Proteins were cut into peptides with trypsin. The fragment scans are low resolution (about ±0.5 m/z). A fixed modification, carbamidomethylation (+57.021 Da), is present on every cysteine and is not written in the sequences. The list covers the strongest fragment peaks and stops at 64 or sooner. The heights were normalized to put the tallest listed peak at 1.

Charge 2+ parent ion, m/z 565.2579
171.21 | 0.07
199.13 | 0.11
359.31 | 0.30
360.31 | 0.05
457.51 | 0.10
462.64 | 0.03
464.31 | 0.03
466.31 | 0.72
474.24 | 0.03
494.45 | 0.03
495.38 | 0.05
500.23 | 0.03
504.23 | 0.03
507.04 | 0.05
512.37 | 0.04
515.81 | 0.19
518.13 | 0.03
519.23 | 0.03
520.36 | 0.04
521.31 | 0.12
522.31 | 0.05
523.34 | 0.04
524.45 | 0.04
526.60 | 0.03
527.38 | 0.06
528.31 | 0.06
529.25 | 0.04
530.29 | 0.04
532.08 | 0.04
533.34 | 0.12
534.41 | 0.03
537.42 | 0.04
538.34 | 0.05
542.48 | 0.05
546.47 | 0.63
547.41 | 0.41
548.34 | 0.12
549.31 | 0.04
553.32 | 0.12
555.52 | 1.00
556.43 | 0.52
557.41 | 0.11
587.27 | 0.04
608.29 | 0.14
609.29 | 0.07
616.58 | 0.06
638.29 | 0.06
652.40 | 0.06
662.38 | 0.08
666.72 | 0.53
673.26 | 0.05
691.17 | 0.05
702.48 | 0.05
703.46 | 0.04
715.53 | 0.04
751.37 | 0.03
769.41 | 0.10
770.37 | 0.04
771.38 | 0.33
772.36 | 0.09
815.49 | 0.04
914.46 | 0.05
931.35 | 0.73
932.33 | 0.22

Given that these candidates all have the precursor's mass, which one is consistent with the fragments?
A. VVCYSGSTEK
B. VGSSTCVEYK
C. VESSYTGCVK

Answer: A

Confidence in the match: fairly high
Labelled peaks: 171.21 a2+; 199.13 b2+; 359.31 b3+; 360.31 b3+ isotope; 464.31 y4+; 466.31 y8++; 515.81 y9++; 521.31 y5+; 522.31 b4+; 608.29 y6+; 638.29 a6+; 771.38 y7+; 772.36 y7+ isotope; 914.46 y8-NH3+; 931.35 y8+; 932.33 y8+ isotope